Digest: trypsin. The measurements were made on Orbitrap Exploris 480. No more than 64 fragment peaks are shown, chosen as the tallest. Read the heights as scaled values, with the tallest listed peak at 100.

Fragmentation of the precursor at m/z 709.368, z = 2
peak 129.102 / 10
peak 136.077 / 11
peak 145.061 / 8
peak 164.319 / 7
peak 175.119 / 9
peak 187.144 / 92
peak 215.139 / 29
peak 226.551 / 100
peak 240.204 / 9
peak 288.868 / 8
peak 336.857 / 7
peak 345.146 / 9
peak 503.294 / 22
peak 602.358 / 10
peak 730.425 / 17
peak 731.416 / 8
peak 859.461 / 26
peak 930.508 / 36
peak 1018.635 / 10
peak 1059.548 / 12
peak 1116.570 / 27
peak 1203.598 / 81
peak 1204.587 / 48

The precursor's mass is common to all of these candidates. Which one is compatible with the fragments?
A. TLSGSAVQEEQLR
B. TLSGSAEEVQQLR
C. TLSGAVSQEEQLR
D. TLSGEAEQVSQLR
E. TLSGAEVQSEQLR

Candidate D.

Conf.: 0.99
Explained peaks: 175.12 = y1, 503.29 = y4, 602.36 = y5, 730.43 = y6, 859.46 = y7, 930.51 = y8, 1059.55 = y9, 1116.57 = y10, 1203.60 = y11, 215.14 = b2, 187.14 = a2, 145.06 = SG internal